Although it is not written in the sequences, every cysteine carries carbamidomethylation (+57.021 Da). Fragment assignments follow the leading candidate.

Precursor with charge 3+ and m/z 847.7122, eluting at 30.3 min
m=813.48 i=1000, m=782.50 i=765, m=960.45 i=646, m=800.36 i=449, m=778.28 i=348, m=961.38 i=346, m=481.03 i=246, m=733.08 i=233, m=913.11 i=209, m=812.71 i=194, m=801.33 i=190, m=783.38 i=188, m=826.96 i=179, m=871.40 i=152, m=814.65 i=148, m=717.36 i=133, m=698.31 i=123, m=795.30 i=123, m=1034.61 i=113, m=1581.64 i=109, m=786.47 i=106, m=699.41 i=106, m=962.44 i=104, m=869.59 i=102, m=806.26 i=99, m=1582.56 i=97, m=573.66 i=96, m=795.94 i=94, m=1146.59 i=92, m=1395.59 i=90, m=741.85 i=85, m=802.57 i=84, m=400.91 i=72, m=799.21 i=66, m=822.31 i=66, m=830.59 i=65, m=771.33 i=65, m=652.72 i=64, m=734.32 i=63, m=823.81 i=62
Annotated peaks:
800.36,y8
400.91,y8^2
960.45,y9 +C
481.03,y9^2
1146.59,y11 +SV
573.66,y11^2
869.59,y16^2
913.11,y17^2 +S
717.36,b7
1395.59,b13
698.31,b13^2
741.85,b14^2 +S
1581.64,b15 +V
871.40,b16^2 +C
1034.61,b20^2
786.47,b8-H2O
733.08,b14-H2O^2
782.50,b15-H2O^2
801.33,y8 M+1
961.38,y9 M+1
1582.56,b15 M+1
Peptide: LADSGCISCGTCISVCPTGALGER
Confidence: 60%

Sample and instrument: Species of origin: Eubacterium limosum. Sample conditions: strain: ATCC 8486; genome: CP019962.1; material: cells; treatment: gamma-butyrobetaine as growth substrate; dose: 50 mM; medium: defined anaerobic low salt medium. The proteins had been digested by trypsin. MS/MS acquired on Orbitrap Fusion. Expect fragment mass errors of up to 0.5 m/z.